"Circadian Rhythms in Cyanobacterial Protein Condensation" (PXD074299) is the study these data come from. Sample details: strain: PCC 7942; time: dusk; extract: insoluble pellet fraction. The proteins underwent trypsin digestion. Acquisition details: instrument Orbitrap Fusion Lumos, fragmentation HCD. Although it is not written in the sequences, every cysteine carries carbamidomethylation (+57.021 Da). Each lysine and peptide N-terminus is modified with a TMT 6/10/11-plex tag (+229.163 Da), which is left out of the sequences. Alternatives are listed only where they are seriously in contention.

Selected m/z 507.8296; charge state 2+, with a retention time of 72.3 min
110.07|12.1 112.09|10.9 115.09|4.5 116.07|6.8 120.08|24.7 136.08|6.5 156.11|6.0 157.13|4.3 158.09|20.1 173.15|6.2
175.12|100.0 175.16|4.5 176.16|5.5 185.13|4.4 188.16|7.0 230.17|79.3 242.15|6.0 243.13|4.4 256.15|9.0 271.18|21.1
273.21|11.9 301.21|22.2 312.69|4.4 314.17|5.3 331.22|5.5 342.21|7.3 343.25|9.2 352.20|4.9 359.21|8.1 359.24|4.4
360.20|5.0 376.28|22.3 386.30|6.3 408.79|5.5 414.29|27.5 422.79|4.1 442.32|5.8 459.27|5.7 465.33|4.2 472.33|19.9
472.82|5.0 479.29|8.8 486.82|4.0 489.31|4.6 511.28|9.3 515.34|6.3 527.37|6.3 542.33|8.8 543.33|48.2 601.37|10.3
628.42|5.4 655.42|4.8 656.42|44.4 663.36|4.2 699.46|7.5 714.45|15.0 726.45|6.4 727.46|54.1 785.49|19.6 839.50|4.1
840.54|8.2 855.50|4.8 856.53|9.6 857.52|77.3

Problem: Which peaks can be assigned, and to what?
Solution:
y1 +R: 175.12
y3 +AL: 359.24
y4 +L: 472.33
y5 +E: 601.37
y6 +I: 714.45
b1 +A: 301.21
b2 +I: 414.29
b3 +E: 543.33
b4 +L: 656.42
b5 +A: 727.46
b6 +L: 840.54
y1-NH3: 158.09
y2-NH3: 271.18
y3-NH3: 342.21
a1: 273.21
a2: 386.30
a3: 515.34
a5: 699.46
int(LA-CO): 157.13
int(LA): 185.13
int(IE): 243.13
int(ELA): 314.17
Imm-R-NH3: 112.09
cleaved tag: 230.17

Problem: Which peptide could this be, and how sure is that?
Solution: AIELALR (confident, 99%)
Further peaks fit a co-eluting peptide: IAITGATGFVGQR [z=3] - y3 360.20, y4 459.27, b3 527.37, b4 628.42, y6 663.36, b7 857.52